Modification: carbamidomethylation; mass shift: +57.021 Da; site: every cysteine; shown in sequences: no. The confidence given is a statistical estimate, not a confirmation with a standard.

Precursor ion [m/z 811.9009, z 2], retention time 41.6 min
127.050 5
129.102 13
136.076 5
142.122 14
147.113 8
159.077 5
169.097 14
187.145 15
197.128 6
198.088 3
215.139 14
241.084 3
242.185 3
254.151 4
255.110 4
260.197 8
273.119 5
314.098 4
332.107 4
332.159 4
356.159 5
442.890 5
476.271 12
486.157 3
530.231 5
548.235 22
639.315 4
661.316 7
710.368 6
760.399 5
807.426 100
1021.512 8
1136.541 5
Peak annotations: 147.113 = y(1), 260.197 = y(2), 476.271 = y(4), 710.368 = y(6), 807.426 = y(7), 1021.512 = y(9), 1136.541 = y(10), 215.139 = b(2), 129.102 = y(1)-H2O, 242.185 = y(2)-H2O, 197.128 = b(2)-H2O, 254.151 = b(3)-H2O, 187.145 = a(2), 159.077 = int. TG, 169.097 = int. PA, 255.110 = int. TGN-H2O, 273.119 = int. TGN, 314.098 = int. TDD-H2O, 332.107 = int. TDD, 332.159 = int. PAY, 548.235 = int. PAYSE, 661.316 = int. PAYSEI, 136.076 = immonium Y
Putative peptide: ITGNTDDVPAYSEIK - 0.99
PTMs: none; Precursor mass error: +2.3 ppm; Bond coverage: 8 of 14; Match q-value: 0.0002; Residues whose order the peaks leave open: I1-T2, G3-T5, D7-V8, A10-Y11, S12-E13

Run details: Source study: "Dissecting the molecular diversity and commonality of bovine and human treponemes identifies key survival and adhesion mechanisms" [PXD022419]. Experimental condition: material: cell pellet. The enzyme used for digestion was trypsin. The measurements were made on Q Exactive.